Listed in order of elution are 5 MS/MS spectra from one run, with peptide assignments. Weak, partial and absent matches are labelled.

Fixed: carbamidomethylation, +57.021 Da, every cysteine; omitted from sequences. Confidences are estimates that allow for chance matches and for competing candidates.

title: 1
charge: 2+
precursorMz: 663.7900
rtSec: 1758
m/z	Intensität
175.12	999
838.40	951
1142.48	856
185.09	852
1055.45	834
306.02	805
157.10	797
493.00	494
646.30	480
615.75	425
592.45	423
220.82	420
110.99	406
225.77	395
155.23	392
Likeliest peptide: SPSGCGGTLYGDR
Confidence in the match: probable
Explained peaks: 175.12 is y1, 838.40 is y8, 1142.48 is y11, 185.09 is b2, 1055.45 is y10, 157.10 is a2

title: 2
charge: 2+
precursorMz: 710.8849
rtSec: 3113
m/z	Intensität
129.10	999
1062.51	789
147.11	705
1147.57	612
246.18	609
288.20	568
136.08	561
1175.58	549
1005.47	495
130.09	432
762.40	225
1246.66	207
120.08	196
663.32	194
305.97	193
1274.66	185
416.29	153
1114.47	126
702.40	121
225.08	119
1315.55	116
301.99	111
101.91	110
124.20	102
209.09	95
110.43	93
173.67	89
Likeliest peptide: (+42.01)-RFSMVVQDGIVK
Confidence in the match: possible
Explained peaks: 129.10 is y1-H2O, 1062.51 is b9, 147.11 is y1, 246.18 is y2, 1175.58 is b10, 1005.47 is b8, 130.09 is y1-NH3, 762.40 is b6, 1246.66 is a11, 120.08 is F immonium, 663.32 is b5, 1274.66 is b11, 416.29 is y4

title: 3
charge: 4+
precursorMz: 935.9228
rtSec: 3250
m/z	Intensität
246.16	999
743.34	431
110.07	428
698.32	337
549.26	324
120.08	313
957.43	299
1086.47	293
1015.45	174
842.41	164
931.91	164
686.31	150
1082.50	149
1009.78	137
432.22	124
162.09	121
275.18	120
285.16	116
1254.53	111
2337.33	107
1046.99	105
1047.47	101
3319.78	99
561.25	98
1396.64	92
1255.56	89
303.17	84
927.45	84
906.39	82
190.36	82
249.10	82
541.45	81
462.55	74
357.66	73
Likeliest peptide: (+42.01)-FLEEHPGGEEVLREQAGGDATENFEDVGHSTDAR
Confidence in the match: possible
Explained peaks: 246.16 is y2, 743.34 is y7, 110.07 is H immonium, 698.32 is b5, 549.26 is y5, 120.08 is F immonium, 957.43 is y9, 1086.47 is y10, 842.41 is y8, 686.31 is y6, 1082.50 is b20^2, 432.22 is b3, 162.09 is a1, 275.18 is a2, 285.16 is b2-H2O, 1046.99 is b19^2, 561.25 is b4, 303.17 is b2

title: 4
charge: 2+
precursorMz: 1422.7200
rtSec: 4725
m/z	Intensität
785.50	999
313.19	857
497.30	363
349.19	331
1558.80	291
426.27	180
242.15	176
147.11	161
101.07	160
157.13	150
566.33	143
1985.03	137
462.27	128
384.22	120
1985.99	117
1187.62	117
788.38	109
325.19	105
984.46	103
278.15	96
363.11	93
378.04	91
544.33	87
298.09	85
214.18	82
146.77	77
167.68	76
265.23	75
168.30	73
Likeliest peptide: ALQIAMCAPVMVELEGETDPLLIAMK isolated at M+1
Confidence in the match: probable
Explained peaks: 785.50 is y7, 313.19 is b3, 497.30 is b5, 349.19 is y3, 1558.80 is y14, 426.27 is b4, 242.15 is int(LQ), 147.11 is y1, 101.07 is Q immonium, 157.13 is a2, 1985.03 is y18, 462.27 is y4, 1187.62 is y11, 788.38 is b7, 278.15 is y2, 363.11 is int(AMC)

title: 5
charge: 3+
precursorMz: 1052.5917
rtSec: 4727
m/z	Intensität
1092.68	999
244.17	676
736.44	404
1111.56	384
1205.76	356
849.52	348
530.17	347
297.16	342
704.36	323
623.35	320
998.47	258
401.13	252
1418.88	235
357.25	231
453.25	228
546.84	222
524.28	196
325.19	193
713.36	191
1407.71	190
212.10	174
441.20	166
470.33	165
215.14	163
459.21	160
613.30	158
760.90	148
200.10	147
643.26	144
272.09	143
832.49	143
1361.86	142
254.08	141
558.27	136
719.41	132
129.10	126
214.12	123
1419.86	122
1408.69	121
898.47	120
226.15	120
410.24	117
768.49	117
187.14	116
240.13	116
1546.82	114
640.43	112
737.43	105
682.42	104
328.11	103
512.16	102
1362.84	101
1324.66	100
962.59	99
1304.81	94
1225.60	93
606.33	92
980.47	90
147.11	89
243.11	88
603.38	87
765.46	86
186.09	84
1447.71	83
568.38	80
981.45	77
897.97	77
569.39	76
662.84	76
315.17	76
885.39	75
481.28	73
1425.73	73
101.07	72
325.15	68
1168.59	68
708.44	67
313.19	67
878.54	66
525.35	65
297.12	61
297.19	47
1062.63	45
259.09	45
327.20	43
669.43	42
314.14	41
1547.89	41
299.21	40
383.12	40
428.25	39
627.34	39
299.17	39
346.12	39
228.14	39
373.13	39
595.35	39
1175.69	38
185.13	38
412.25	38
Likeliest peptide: (+42.01)-NDEELNKLLGGVTIAQGGVLPNIQAVLLPK
Confidence in the match: probable
Explained peaks: 1092.68 is y10, 244.17 is y2, 1111.56 is b9, 1205.76 is y11, 530.17 is b4, 704.36 is b13-H2O^2, 623.35 is int(PNIQAV), 998.47 is b8, 401.13 is b3, 1418.88 is y14, 357.25 is y3, 453.25 is int(PNIQ), 546.84 is y10^2, 524.28 is int(PNIQA), 325.19 is int(LPN), 713.36 is b13^2, 1407.71 is b13-H2O, 212.10 is int(PN), 470.33 is y4, 215.14 is int(TI), 613.30 is b11^2, 760.90 is b14-H2O^2, 200.10 is int(AQ), 643.26 is b5, 272.09 is b2, 1361.86 is y13, 254.08 is b2-H2O, 129.10 is y1-H2O, 214.12 is int(GGV), 1408.69 is b13-NH3, 898.47 is b17^2 M+1, 226.15 is y2-H2O, 768.49 is y7, 187.14 is int(TI-CO), 640.43 is y6, 512.16 is b4-H2O, 1324.66 is b12, 1304.81 is y12, 1225.60 is b11, 980.47 is b8-H2O, 147.11 is y1, 243.11 is int(QGG), 603.38 is y11^2, 765.46 is y15-NH3^2, 186.09 is int(QG), 981.45 is b8-NH3, 897.97 is b17^2, 569.39 is y5, 662.84 is b12^2, 315.17 is int(GGVT), 885.39 is b7, 1425.73 is b13, 101.07 is Q immonium, 1168.59 is b10, 313.19 is int(IAQ), 259.09 is int(EE), 327.20 is int(LGGV), 314.14 is int(AQGG), 383.12 is b3-H2O, 299.17 is int(QAV), 228.14 is int(LN), 373.13 is a3, 185.13 is int(IA), 412.25 is int(IQAV)

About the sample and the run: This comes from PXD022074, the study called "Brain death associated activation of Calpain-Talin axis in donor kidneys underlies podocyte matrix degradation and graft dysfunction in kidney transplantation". Biological source: Homo sapiens. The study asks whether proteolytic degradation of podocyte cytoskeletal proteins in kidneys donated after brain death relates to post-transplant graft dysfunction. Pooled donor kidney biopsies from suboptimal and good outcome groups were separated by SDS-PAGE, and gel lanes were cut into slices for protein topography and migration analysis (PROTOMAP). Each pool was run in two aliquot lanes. Recorded for this sample: run type: fraction series; material: kidney cortex biopsy, pooled; fraction: gel slice 22. The proteins had been digested by trypsin. Instrument: Q Exactive HF.